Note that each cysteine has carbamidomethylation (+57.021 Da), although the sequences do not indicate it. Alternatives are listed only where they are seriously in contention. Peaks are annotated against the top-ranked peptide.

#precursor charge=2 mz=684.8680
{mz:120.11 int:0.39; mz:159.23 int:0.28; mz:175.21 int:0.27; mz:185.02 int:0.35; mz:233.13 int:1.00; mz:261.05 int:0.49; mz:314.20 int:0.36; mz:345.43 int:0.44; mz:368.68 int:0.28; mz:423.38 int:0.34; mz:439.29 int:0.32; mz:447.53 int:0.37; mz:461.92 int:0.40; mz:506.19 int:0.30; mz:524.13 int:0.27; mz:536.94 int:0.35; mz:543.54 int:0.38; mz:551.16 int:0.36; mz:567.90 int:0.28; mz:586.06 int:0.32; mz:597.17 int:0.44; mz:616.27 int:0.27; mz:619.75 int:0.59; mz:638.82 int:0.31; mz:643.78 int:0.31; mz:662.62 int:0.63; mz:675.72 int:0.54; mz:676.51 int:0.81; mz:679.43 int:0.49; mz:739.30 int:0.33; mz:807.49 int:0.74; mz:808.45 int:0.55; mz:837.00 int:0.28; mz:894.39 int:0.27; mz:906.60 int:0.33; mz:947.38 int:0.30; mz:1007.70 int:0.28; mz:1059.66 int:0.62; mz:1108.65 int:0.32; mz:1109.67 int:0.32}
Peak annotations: y1 +R = 175.21, y3 +FT = 423.38, y4 +Q = 551.16, y5 +Q = 679.43, y6 +Q = 807.49, y7 +V = 906.60, y8 +T = 1007.70, y9 +T = 1108.65, b2 +LF = 261.05, a2 = 233.13, parent-H2O++ = 675.72, F immonium = 120.11
Peptide: LFTTVQQQFTR, probability 99%
Modifications: none
Share of listed intensity explained: 34%
Bonds covered: 8 of 10
Stretches of unproven order: L1-F2, F9-T10

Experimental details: Organism(s): Methylorubrum extorquens PA1. The sample: strain: PA1; material: bacterial cells; setting: in planta (Arabidopsis thaliana phyllosphere). Protein digestion was performed with trypsin. Instrument: Orbitrap Fusion (fragmentation by HCD). Low-resolution MS/MS; allow 0.5 m/z on fragment masses.